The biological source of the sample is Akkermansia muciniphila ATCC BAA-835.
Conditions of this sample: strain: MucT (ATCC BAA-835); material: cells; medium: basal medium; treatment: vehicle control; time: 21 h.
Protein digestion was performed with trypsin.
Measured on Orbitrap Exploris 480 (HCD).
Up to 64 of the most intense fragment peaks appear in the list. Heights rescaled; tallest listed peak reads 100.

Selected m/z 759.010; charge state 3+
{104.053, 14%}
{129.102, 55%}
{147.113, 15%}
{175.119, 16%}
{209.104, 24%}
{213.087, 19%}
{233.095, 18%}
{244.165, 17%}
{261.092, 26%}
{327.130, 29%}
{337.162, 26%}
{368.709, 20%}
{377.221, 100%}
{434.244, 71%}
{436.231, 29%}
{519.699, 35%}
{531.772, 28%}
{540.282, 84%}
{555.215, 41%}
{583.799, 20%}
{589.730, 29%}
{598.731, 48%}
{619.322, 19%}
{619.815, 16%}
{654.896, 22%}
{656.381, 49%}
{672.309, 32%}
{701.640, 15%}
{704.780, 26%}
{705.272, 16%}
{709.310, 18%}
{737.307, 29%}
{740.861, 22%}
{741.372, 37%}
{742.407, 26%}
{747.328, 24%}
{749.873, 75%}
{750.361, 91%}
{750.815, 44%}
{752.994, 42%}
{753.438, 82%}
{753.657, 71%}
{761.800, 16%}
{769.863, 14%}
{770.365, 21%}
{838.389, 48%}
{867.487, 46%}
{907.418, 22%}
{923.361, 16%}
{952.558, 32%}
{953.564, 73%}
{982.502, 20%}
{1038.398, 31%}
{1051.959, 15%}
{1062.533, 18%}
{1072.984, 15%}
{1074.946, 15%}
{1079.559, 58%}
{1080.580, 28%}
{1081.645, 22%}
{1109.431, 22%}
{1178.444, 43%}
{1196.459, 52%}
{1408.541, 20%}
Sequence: METTHHGEDASPDNPPRQQK
Posterior probability: 99%
PTMs: none | Theoretical neutral mass: 2274.0084 Da | Share of listed intensity explained: 62% | Source protein: Bifunctional chorismate mutase/prephenate dehydratase (Amuc_0009, B2UL67) | Organism: Akkermansia muciniphila | Observed mass: 2274.008 Da
Explained peaks: 147.113 is y1 +K, 656.381 is y5, 753.438 is y6 +P, 377.221 is y6^2+, 867.487 is y7 +N, 434.244 is y7^2+, 982.502 is y8 +D, 1079.559 is y9 +P, 540.282 is y9^2+, 583.799 is y10^2+ +S, 619.322 is y11^2+ +A, 769.863 is y14^2+ +GED, 838.389 is y15^2+ +H, 261.092 is b2 +ME, 737.307 is b6, 923.361 is b8 +GE, 1038.398 is b9 +D, 519.699 is b9^2+, 1109.431 is b10 +A, 555.215 is b10^2+, 1196.459 is b11 +S, 598.731 is b11^2+, 1408.541 is b13 +PD, 704.780 is b13^2+, 761.800 is b14^2+ +N, 129.102 is y1-H2O, 368.709 is y6-NH3^2+, 1062.533 is y9-NH3, 531.772 is y9-NH3^2+, 1178.444 is b11-H2O, 589.730 is b11-H2O^2+, 233.095 is a2, 709.310 is a6, 752.994 is precursor-H2O^3+, 213.087 is int. PD, 327.130 is int. PDN, 104.053 is imm(M), 770.365 is y14^2+ 13C